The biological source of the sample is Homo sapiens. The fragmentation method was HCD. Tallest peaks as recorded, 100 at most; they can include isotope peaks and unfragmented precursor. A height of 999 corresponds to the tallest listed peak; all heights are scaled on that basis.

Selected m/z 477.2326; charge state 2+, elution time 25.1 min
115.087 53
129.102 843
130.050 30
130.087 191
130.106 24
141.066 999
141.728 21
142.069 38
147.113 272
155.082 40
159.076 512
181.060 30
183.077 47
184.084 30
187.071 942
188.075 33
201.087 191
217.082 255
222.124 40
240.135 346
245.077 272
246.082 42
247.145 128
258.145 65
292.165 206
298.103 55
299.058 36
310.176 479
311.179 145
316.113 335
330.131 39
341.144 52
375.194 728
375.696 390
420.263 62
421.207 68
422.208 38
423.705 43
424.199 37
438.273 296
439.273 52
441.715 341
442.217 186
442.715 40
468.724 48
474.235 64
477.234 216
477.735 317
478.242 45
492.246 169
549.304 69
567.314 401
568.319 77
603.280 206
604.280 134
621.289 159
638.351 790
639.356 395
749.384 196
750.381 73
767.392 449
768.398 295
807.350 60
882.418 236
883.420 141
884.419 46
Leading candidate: ADEAEKYK [very high, 99%]
Mods: none
Elemental formula: C41H64N10O16
Precursor error: +0.5 ppm
Cleavages seen: 7 of 7
Taxon: Homo sapiens
Precursor neutral mass: 952.451 Da
Identified fragments: y1-H2O 129.102, y1-NH3 130.087, y1-H2O isotope 130.106, y1 147.113, a2 159.076, internal-EA-H2O 183.077, b2 187.071, b2 isotope 188.075, internal-EA 201.087, internal-DE-CO 217.082, internal-EK-H2O 240.135, internal-DE 245.077, internal-DE isotope 246.082, internal-EK 258.145, y2-H2O 292.165, b3-H2O 298.103, y2 310.176, y2 isotope 311.179, b3 316.113, internal-EAE 330.131, y6-H2O++ 375.194, y6-H2O++ isotope 375.696, y3-H2O 420.263, internal-EKY 421.207, internal-EKY isotope 422.208, y3 438.273, y3 isotope 439.273, y7++ 441.715, y7++ isotope 442.217, y7++ 2nd isotope 442.715, p-NH3++ 468.724, p++ 477.234, internal-AEKY 492.246, y4-H2O 549.304, y4 567.314, y4 isotope 568.319, y5 638.351, y5 isotope 639.356, y6-H2O 749.384, y6-H2O isotope 750.381, y6 767.392, y6 isotope 768.398, b7 807.350, y7 882.418, y7 isotope 883.420, y7 2nd isotope 884.419